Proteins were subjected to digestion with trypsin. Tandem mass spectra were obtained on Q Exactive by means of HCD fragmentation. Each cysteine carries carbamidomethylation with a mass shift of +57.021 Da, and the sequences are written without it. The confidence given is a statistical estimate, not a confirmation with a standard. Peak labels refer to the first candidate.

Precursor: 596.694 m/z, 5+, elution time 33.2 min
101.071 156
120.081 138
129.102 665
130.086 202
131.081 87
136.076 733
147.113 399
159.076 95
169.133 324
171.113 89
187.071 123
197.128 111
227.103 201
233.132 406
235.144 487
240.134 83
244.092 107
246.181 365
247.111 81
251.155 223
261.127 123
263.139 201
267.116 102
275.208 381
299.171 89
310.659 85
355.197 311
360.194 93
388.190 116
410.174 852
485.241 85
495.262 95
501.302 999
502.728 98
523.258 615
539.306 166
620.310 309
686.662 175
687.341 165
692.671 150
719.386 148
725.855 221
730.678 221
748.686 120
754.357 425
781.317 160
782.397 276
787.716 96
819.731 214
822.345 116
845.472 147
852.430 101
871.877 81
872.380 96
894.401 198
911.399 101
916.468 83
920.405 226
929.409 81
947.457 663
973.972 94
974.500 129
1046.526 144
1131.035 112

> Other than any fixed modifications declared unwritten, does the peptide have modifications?
Yes, the peptide carries oxidation on M3.

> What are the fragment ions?
147.113 y1, 275.208 y2, 501.302 y4, 251.155 y4++, 845.472 y8, 852.430 y14++, 916.468 y15++, 973.972 y16++, 730.678 y18+++, 1131.035 y19++, 754.357 y19+++, 819.731 y21+++, 263.139 b2, 410.174 b3, 523.258 b4, 620.310 b5, 129.102 y1-H2O, 130.086 y1-NH3, 235.144 a2, 495.262 a4, 159.076 int(AD-CO), 169.133 int(PV-CO), 171.113 int(VA), 187.071 int(AD), 197.128 int(PV), 227.103 int(PE), 233.132 int(M(ox)L-CO), 244.092 int(DQ), 247.111 int(VM(ox)), 261.127 int(M(ox)L), 355.197 int(PEK), 360.194 int(VM(ox)L), 101.071 Imm-Q, 136.076 Imm-Y

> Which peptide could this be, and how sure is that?
YVM(ox)LPVADQDQCIRHYEGSTVPEKK (near certain)

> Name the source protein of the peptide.
Haptoglobin (HP, P00738), residues 298 to 322.